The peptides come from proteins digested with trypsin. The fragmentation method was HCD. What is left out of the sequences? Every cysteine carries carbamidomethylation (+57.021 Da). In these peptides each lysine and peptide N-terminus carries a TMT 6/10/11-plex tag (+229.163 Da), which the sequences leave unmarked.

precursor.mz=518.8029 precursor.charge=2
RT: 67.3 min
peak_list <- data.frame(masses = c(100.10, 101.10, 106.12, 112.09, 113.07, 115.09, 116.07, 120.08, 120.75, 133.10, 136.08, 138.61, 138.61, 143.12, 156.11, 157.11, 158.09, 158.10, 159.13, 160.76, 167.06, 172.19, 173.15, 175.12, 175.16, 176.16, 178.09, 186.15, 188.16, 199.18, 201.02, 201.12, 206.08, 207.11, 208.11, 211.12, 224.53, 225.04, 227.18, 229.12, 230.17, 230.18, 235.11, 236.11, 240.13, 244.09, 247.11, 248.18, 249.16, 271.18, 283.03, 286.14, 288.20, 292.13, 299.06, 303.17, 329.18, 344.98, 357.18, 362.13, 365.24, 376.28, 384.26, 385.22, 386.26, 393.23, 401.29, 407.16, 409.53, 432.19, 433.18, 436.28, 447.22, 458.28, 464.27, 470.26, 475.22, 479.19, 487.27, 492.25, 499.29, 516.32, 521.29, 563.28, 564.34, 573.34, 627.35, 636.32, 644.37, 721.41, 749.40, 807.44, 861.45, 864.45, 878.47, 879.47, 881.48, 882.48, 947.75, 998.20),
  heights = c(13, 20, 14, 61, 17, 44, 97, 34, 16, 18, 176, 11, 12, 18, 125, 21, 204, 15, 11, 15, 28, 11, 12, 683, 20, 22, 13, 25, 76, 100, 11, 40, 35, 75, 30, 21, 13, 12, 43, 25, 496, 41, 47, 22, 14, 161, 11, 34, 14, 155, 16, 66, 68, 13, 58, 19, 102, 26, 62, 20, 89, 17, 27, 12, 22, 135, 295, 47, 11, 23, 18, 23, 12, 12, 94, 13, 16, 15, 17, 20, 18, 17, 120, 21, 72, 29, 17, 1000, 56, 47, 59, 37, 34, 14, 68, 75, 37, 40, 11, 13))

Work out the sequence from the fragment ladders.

Precursor m/z = 518.8029, charge = 2+, neutral mass = 1035.591 Da.

y series | from C-terminus | start H2O + H+ (19.018):
y1 175.12: +156.10 = R
y2 288.20: +113.08 = L/I
y3 401.29: +113.09 = L/I
y4 516.32: +115.03 = D
y5 573.34: +57.02 = G
y6 644.37: +71.03 = A
Mass difference, last y ion to MH+: 392.23 = Y with the terminal +229.16

In the b series, reading runs from the N-terminus and begins at a proton (1.007):
b1 393.23: +392.22 = Y with the terminal +229.16
b2 464.27: +71.04 = A
b3 521.29: +57.02 = G
b4 636.32: +115.03 = D
b5 749.40: +113.08 = L/I
Remainder from the last b ion to MH+ minus water: 269.19 = maybe L/I + R; order not shown

With a calculated mass of 1035.592 Da, YAGDIIR is the matched peptide. Caveat: nothing in these steps tells L from I.

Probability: 99%
Matched peaks:
112.09	immonium R-NH3
136.08	immonium Y
157.11	y1-H2O
158.09	y1-NH3
175.12	y1
199.18	internal II-CO
201.12	internal DI-CO
227.18	internal II
229.12	internal DI
230.17	tag ion
244.09	internal AGD
271.18	y2-NH3
286.14	internal GDI
288.20	y2
357.18	internal AGDI
365.24	a1
384.26	y3-NH3
393.23	b1
401.29	y3
436.28	a2
464.27	b2
499.29	y4-NH3
516.32	y4
521.29	b3
573.34	y5
627.35	y6-NH3
636.32	b4
644.37	y6
721.41	a5
749.40	b5